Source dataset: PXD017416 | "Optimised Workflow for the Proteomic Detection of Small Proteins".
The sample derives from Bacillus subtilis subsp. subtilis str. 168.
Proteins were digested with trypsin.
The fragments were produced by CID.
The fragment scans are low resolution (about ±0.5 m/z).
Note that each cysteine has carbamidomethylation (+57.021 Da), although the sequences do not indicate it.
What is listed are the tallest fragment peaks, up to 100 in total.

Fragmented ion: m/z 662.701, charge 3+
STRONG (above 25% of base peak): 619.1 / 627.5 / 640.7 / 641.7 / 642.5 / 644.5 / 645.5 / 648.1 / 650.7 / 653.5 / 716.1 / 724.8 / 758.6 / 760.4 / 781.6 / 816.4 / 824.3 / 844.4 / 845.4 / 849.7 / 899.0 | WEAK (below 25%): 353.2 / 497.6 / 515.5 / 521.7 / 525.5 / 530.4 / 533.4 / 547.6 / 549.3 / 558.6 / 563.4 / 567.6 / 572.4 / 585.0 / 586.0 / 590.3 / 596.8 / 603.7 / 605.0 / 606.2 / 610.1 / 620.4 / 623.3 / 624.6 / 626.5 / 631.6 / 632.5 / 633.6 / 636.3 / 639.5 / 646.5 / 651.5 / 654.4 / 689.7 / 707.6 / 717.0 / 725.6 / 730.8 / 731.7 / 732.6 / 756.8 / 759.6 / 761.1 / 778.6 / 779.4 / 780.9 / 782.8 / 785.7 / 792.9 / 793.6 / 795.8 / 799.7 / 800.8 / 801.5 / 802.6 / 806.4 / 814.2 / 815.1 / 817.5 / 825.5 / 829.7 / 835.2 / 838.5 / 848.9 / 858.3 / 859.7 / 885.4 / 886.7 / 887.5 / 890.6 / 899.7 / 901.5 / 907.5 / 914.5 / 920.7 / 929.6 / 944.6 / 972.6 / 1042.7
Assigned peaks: none made
Suggested sequence: no confident match
Observed mass: 1985.081 Da